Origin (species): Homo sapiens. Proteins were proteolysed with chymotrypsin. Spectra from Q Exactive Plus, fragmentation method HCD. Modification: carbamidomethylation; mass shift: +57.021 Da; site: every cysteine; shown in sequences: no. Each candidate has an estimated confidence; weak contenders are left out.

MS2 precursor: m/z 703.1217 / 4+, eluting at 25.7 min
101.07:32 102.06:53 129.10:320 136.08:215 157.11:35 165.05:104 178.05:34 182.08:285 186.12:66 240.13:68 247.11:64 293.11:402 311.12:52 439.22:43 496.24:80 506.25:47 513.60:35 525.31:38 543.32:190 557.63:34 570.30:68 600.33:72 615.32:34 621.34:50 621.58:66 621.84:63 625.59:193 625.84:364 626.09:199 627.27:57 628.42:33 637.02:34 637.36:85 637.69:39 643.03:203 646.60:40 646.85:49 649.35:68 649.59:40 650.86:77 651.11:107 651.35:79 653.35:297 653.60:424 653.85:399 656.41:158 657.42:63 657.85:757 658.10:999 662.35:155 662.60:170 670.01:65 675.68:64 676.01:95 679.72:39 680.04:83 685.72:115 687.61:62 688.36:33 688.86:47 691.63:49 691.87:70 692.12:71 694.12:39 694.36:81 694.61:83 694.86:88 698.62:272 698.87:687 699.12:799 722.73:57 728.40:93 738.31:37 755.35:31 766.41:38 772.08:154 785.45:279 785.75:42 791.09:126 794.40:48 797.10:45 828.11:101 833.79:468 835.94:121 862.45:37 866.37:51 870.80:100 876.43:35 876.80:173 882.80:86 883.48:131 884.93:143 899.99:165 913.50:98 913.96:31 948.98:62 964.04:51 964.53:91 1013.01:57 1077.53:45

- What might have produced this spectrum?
  RVISSIEQKTERNEKKQQMGKEY [confident]

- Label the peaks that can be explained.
  182.08 → y(1) +Y
311.12 → y(2) +E
439.22 → y(3) +K
496.24 → y(4) +G
627.27 → y(5) +M
506.25 → y(8)++ +KQQ
570.30 → y(9)++ +K
513.60 → y(12)+++ +RNE
884.93 → y(14)++ +TE
948.98 → y(15)++ +K
1013.01 → y(16)++ +Q
675.68 → y(16)+++
1077.53 → y(17)++ +E
543.32 → b(5)
656.41 → b(6) +I
785.45 → b(7) +E
913.50 → b(8) +Q
835.94 → b(14)++
557.63 → b(14)+++
899.99 → b(15)++ +K
600.33 → b(15)+++
964.04 → b(16)++ +K
643.03 → b(16)+++
685.72 → b(17)+++ +Q
728.40 → b(18)+++ +Q
772.08 → b(19)+++ +M
791.09 → b(20)+++ +G
833.79 → b(21)+++ +K
876.80 → b(22)+++ +E
293.11 → y(2)-H2O
738.31 → y(6)-NH3
866.37 → y(7)-NH3
876.43 → y(14)-NH3++
525.31 → b(5)-H2O
628.42 → a(6)
698.62 → parent-H2O++++
698.87 → parent-NH3++++
101.07 → imm. Q
102.06 → imm. E
136.08 → imm. Y
699.12 → parent-NH3++++ 13C
964.53 → b(16)++ 13C

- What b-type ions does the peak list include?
  b5, b6, b7, b8, b14, b15, b16, b17, b18, b19, b20, b21 and b22.